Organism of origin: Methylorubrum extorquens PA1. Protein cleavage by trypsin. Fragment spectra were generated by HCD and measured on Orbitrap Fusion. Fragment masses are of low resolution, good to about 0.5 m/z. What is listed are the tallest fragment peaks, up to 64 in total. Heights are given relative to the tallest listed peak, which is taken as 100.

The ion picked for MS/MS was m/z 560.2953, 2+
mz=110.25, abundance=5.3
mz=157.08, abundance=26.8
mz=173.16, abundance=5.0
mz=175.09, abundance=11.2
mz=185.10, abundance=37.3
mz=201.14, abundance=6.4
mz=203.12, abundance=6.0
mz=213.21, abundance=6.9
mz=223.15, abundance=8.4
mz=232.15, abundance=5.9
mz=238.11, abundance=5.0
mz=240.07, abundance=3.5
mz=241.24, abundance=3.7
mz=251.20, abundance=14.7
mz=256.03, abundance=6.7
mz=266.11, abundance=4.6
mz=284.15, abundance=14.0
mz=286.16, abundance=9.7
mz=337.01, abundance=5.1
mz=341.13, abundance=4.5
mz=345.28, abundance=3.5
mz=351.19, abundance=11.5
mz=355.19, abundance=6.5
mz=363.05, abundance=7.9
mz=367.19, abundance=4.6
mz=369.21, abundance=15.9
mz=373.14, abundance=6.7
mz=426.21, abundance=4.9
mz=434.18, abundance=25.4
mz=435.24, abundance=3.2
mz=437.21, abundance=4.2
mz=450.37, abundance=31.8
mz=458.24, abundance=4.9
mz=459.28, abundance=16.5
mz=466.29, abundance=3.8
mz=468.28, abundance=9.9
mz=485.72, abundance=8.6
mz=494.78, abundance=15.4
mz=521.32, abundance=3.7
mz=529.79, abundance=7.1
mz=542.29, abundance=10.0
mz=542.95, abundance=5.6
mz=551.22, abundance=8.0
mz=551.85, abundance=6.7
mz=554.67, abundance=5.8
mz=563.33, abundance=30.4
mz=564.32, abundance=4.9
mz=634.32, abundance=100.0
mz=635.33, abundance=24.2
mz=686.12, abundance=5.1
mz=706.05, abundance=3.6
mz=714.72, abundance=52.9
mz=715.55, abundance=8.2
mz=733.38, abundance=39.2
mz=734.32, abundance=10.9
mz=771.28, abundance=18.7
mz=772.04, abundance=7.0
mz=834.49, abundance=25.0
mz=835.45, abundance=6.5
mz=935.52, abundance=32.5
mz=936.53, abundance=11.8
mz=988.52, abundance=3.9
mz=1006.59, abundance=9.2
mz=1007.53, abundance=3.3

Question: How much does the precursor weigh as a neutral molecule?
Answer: 1118.576 Da. Working: subtract the proton mass 1.00728 from the m/z, then multiply by 2.

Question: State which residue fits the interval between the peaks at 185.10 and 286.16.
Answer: The gap amounts to 101.06; the matching residue is threonine (T) at residue mass 101.05.

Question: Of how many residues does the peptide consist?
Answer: It has 11 residues.

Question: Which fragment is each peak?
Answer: 175.09: y1 +R, 232.15: y2 +G, 363.05: y3 +M, 434.18: y4 +A, 563.33: y5 +E, 634.32: y6 +A, 733.38: y7 +V, 367.19: y7(2+), 834.49: y8 +T, 935.52: y9 +T, 1006.59: y10 +A, 185.10: b2 +IA, 286.16: b3 +T, 345.28: y3-H2O, 459.28: y9-H2O(2+), 988.52: y10-H2O, 494.78: y10-H2O(2+), 369.21: b4-H2O, 157.08: y1-H2O or a2, 468.28: b5-H2O or y9(2+), 435.24: y4 iso1, 564.32: y5 iso1, 635.33: y6 iso1, 734.32: y7 iso1, 835.45: y8 iso1, 936.53: y9 iso1, 1007.53: y10 iso1

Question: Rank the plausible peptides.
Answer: IATTVAEAMGR - 99%

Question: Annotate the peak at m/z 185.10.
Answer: Ion b2 is the peak at m/z 185.10: the first 2 residues (IA), charge 1+.

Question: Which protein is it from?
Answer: Methanol oxidation system protein MoxJ (moxJ, A0AAX3WCM5), residues 75 to 85; it is shared, with other genes numbering 2.